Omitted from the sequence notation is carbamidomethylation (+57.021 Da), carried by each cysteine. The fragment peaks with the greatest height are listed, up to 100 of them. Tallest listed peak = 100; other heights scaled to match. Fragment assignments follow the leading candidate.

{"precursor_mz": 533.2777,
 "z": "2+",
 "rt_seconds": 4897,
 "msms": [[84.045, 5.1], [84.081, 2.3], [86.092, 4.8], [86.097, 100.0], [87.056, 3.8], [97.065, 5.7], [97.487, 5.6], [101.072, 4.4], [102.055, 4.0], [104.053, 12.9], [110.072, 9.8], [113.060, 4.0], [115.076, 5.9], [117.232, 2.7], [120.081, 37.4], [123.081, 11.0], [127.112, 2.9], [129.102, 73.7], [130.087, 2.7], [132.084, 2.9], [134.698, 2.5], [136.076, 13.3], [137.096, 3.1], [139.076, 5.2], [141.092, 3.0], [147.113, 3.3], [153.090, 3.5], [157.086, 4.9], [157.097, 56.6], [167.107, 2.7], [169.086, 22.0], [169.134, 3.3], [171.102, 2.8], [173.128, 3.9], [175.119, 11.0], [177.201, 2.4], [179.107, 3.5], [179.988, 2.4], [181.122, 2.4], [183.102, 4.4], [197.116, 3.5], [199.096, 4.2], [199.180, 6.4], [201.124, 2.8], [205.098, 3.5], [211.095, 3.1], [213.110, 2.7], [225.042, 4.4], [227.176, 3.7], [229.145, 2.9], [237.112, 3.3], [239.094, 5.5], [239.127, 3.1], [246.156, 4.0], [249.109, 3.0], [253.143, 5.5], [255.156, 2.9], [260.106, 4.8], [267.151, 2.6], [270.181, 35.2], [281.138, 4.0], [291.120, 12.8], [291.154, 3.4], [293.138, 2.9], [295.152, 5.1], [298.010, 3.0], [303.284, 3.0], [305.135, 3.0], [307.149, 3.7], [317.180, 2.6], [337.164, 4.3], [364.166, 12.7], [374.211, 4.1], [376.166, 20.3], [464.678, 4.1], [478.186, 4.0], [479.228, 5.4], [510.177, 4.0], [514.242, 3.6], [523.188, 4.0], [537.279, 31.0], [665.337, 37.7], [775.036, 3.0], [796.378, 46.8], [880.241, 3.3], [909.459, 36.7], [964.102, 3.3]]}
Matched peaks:
y1+	175.119
y2+	246.156
y3+	374.211
y4+	537.279
y5+	665.337
y6+	796.378
y7+	909.459
b1+	157.097
b2+	270.181
a1+	129.102
internal MQ	260.106
Q-NH3 immonium	84.045
L/I immonium	86.097
Q immonium	101.072
M immonium	104.053
Y immonium	136.076
Proposed peptides:
  [Carbamyl]-ILMQYQAR (99%)
PTMs: carbamylation on the N-terminus; Elemental formula: C46H76N14O13S; Mass error: -2.7 ppm; Source protein: Ras/Rap GTPase-activating protein SynGAP (SYNGAP1, Q96PV0); Position in protein: 1233-1240; Organism: Homo sapiens

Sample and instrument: Origin (species): Homo sapiens. Proteins were digested with trypsin. The technique used to fragment the peptides was HCD.